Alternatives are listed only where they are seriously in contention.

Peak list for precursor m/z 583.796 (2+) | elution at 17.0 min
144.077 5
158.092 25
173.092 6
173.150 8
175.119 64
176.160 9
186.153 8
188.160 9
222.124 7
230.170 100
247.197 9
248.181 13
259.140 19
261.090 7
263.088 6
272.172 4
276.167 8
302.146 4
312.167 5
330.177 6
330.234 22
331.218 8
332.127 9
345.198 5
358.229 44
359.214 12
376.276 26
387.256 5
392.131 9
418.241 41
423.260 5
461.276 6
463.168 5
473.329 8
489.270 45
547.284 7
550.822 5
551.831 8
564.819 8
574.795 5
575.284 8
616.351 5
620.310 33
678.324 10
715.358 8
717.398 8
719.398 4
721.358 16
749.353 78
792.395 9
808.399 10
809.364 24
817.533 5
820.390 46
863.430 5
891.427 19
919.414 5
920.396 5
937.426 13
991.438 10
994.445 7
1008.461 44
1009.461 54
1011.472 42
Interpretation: [+229.1629]-QMMEAATR
Est. probability: 0.99
PTMs: a TMT 6/10/11-plex tag on the N-terminus
Calculated mass: 1165.5787 Da
Taxon: Rattus norvegicus
Neutral mass: 1165.577 Da
Order taken from the database: none
Explained peaks:
- y1-NH3+, 158.092
- internal AT, 173.092
- y1+, 175.119
- tag ion, 230.170
- y2-NH3+, 259.140
- internal ME, 261.090
- internal MM, 263.088
- y2+, 276.167
- y3-NH3+, 330.177
- a1+, 330.234
- internal MEA, 332.127
- b1+, 358.229
- internal MME, 392.131
- y4+, 418.241
- a2+, 461.276
- internal MMEA, 463.168
- b2+, 489.270
- y5+, 547.284
- precursor-H2O++, 574.795
- precursor-NH3++, 575.284
- b3+, 620.310
- y6+, 678.324
- a4+, 721.358
- b4+, 749.353
- a5+, 792.395
- y7+, 809.364
- b5+, 820.390
- a6+, 863.430
- b6+, 891.427

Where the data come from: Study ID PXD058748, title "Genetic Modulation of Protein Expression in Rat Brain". organism=Rattus norvegicus. Conditions of this sample: material: whole brain. Peptides were produced with trypsin as the protease. The peptide ions were fragmented by HCD; the mass spectrometer was Orbitrap Fusion.